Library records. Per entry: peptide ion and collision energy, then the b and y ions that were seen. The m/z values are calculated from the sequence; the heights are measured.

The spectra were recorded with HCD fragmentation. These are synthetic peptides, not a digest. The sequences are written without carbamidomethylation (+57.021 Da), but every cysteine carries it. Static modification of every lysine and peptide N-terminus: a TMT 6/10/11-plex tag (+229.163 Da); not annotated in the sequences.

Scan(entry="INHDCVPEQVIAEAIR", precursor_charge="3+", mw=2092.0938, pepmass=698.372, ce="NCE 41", mzs=[175.119,288.203,297.682,343.254,355.195,359.240,435.210,457.297,484.745,488.283,559.320,594.356,597.792,672.404,709.383,771.472,869.414,899.531,968.482,1028.573,1125.626,1224.695], intensities=[23,3,33,13,100,18,40,56,4,6,20,13,1,26,37,16,15,16,6,10,36,1], assignment=["y1","y2","b3 2+","b1","b4 2+","y3","b5 2+","b2","b6 2+","y4","y5","b3","b8 2+","y6","b4","y7","b5","y8","b6","y9","y10","y11"])

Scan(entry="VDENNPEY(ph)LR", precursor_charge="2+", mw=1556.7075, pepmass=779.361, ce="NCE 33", mzs=[175.119,288.203,329.239,444.266,531.233,573.308,660.275,687.351,757.328,801.394,871.371,898.447,985.414,1027.489,1114.456,1229.483,1270.519,1383.603], intensities=[72,11,50,100,35,30,3,29,59,89,18,3,20,29,23,33,13,19], assignment=["y1","y2","b1","b2","y3","b3","y4","b4","y5","b5","y6","b6","y7","b7","y8","y9","b8","b9"])

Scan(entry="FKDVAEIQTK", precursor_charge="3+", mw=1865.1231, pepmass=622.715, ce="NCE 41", mzs=[367.752,376.276,377.239,425.265,474.800,477.323,510.318,574.839,605.382,631.381,695.411,718.466,745.453,745.935,847.509,849.523,918.546,948.592,1017.614,1019.629,1132.641,1148.672,1261.756,1389.814], intensities=[3,23,4,100,20,30,25,64,25,10,13,13,3,2,11,11,9,4,8,6,3,11,3,1], assignment=["b2 2+","y1","b1","b3 2+","b4 2+","y2","b5 2+","b6 2+","y3","b7 2+","b8 2+","y4","y9 2+","b9 2+","y5","b3","y6","b4","y7","b5","y8","b6","b7","b8"])

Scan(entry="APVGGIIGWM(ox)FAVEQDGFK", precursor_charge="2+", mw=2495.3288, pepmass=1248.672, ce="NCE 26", mzs=[301.207,376.276,497.328,523.344,554.350,580.366,611.371,695.393,724.456,823.451,837.540,894.561,952.494,1051.562,1080.640,1098.572,1122.599,1227.676,1269.668,1416.703], intensities=[47,21,14,3,7,100,5,10,31,18,34,8,18,8,8,54,6,4,8,5], assignment=["b1","y1","b3","y2","b4","y3","b5","y4","b6","y5","b7","b8","y6","y7","b9","y18 2+","y8","b10","y9","y10"])

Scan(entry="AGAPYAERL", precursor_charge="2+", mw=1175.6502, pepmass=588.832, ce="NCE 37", mzs=[132.102,288.203,301.207,358.229,429.266,523.285,526.319,689.382,748.399,760.419,876.457,889.462], intensities=[6,39,42,26,100,34,11,79,33,42,21,37], assignment=["y1","y2","b1","b2","b3","b8 2+","b4","b5","y6","b6","y8","b7"])

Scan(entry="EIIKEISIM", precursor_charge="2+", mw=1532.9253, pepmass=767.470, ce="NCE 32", mzs=[359.213,471.823,472.297,536.344,585.381,592.886,636.402,692.944,949.559,1062.643,1071.681,1175.727], intensities=[14,8,12,42,11,66,100,66,14,13,5,14], assignment=["b1","b4 2+","b2","b5 2+","b3","b6 2+","b7 2+","b8 2+","y6","y7","b5","y8"])

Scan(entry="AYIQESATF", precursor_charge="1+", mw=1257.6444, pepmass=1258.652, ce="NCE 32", mzs=[267.134,301.207,464.271,577.355,682.304,705.413,834.456,921.488,992.525,1093.573], intensities=[2,39,100,76,1,72,79,64,38,23], assignment=["y2","b1","b2","b3","y6","b4","b5","b6","b7","b8"])

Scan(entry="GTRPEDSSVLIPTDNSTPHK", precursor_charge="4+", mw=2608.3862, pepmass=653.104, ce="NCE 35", mzs=[257.171,272.674,305.697,356.221,376.276,385.722,399.737,443.235,456.759,486.751,513.335,530.267,544.340,564.796,579.801,610.387,613.322,636.343,669.864,692.885,711.435,791.936,798.467,849.449,885.463,906.470,912.510,1027.537,1059.527,1128.585,1158.595,1225.637,1271.679], intensities=[32,1,37,3,37,2,1,13,3,1,24,9,2,2,39,58,6,100,1,55,3,2,2,6,3,1,1,1,1,1,4,2,8], assignment=["y2 2+","b3 2+","y3 2+","y4 2+","y1","b5 2+","y5 2+","b6 2+","y6 2+","b7 2+","y2","b8 2+","b3","y8 2+","b9 2+","y3","y9 2+","b10 2+","y10 2+","b11 2+","y4","b13 2+","y5","b14 2+","b6","b15 2+","y6","y7","b8","y8","b9","y9","b10"])

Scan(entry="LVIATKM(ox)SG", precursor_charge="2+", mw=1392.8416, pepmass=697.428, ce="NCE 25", mzs=[310.107,343.254,442.323,542.878,555.407,616.396,626.444,659.912,667.365,727.492,768.412,839.449,952.534,1051.602], intensities=[5,100,87,41,48,33,28,31,11,13,19,28,26,26], assignment=["y3","b1","b2","b6 2+","b3","b7 2+","b4","b8 2+","y4","b5","y5","y6","y7","y8"])

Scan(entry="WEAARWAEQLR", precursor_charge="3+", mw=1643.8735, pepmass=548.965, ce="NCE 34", mzs=[175.119,288.203,308.674,401.714,416.262,422.237,479.764,515.277,545.292,550.802,615.323,616.341,679.346,687.366,735.888,802.421], intensities=[67,7,4,4,36,48,3,6,70,100,83,74,79,13,34,42], assignment=["y1","y2","y5 2+","y6 2+","y3","b5 2+","y7 2+","b6 2+","b2","y9 2+","y10 2+","y5","b9 2+","b4","b10 2+","y6"])